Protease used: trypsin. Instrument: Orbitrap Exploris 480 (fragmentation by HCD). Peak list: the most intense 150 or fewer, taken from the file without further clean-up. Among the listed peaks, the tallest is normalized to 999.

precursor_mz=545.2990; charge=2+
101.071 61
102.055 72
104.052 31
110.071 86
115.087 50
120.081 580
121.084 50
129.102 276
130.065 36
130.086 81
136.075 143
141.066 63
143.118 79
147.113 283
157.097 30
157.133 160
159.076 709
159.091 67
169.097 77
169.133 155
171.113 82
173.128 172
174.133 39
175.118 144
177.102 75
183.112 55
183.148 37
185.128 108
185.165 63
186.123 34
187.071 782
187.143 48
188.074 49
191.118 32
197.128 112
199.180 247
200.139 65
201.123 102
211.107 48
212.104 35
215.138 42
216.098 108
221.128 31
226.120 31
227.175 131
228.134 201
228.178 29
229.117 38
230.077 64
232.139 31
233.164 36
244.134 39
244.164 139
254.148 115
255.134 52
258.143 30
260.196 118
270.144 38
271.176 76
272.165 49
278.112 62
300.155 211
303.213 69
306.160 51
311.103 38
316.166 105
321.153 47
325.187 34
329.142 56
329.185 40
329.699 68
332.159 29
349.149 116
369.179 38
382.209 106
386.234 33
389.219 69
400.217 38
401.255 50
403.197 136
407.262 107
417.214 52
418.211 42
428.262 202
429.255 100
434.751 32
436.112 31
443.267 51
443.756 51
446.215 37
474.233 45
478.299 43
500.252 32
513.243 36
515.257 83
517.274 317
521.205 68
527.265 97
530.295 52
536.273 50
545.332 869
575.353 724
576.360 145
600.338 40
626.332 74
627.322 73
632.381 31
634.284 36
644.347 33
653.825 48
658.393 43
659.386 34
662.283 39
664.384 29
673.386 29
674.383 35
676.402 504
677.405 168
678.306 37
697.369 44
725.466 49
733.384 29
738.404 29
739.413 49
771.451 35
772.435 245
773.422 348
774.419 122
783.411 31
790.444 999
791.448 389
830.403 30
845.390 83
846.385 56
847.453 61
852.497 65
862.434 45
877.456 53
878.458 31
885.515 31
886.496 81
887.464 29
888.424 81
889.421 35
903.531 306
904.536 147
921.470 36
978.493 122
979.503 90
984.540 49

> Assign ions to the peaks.
120.081	F immonium
121.084	F immonium isotope
129.102	y1-H2O
130.086	y1-NH3
147.113	y1
157.133	internal AL-CO
159.076	a2
169.097	internal PA
185.128	internal AL
187.071	b2
188.074	b2 isotope
200.139	internal LN-CO
216.098	internal NT
228.134	internal LN
260.196	y2
270.144	internal TPA
300.155	b3
316.166	internal PAF
329.699	y6-H2O++
400.217	internal ALNT
407.262	y3
417.214	internal TPAF
443.267	y8-H2O++
443.756	y8-NH3++
478.299	y4
575.353	y5
576.360	y5 isotope
658.393	y6-H2O
676.402	y6
677.405	y6 isotope
772.435	y7-H2O
773.422	y7-NH3
774.419	y7-NH3 isotope
790.444	y7
791.448	y7 isotope
830.403	b8
885.515	y8-H2O
886.496	y8-NH3
903.531	y8
904.536	y8 isotope

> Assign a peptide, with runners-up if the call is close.
DALNTPAFLK (prob. 99%)

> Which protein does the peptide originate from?
Methyltransferase (RL3009, Q1MEX7, Rhizobium johnstonii), residues 30 to 39 (other genes whose proteins hold it: 4).

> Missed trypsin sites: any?
It has none.

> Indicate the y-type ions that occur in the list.
y1, y2, y3, y4, y5, y6, y7 and y8.

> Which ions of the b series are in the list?
b2, b3 and b8.